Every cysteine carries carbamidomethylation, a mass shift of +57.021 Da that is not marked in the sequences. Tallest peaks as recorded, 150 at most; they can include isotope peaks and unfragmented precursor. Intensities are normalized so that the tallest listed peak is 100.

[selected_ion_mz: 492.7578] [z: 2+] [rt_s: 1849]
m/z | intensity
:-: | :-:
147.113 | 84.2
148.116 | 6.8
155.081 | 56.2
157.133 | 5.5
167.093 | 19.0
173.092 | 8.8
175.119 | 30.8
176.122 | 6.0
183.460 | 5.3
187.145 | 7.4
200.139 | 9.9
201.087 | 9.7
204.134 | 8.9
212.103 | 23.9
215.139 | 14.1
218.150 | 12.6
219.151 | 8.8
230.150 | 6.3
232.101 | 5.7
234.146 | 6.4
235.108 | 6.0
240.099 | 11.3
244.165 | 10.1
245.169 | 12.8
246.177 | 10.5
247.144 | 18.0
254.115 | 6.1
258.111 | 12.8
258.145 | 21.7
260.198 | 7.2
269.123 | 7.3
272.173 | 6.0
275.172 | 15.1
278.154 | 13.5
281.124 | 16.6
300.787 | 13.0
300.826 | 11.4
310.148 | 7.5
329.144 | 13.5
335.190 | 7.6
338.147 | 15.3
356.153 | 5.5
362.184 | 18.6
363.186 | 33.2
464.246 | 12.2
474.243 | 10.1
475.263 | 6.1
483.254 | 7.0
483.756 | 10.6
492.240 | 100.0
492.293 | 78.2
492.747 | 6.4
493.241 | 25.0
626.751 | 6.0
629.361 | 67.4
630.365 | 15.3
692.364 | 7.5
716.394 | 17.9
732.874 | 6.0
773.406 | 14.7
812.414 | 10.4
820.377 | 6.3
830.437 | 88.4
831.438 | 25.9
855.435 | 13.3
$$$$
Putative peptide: GPGGSPSGLQK
ID confidence: near certain
Alternative assignments: nothing close
Calculated monoisotopic mass: 983.5036 Da
Precursor mass error: -2.6 ppm
Intensity explained: 44%
Bonds covered: 7 of 10
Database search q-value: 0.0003
Species: Rattus norvegicus
Neutral mass: 983.501 Da
Explained peaks: y1 at 147.113, y1 isotope at 148.116, b2 at 155.081, b3 at 212.103, y2-NH3 at 258.145, b4 at 269.123, y2 at 275.172, int. GSPS at 329.144, b5-H2O at 338.147, b5 at 356.153, y10 2+ at 464.246, int. PSGLQ at 483.254, precursor-H2O 2+ at 483.756, y6 at 629.361, y6 isotope at 630.365, y7 at 716.394, y8 at 773.406, y9-H2O at 812.414, y9 at 830.437, y9 isotope at 831.438

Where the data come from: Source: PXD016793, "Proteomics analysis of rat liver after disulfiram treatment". Sampled organism(s): Rattus norvegicus. Sample conditions: strain: Sprague-Dawley; material: liver; treatment: disulfiram; dose: 100 mg/kg body weight; medium: standard diet; time: 12 weeks. Enzymatic digestion was performed using trypsin. Acquisition: HCD on Q Exactive.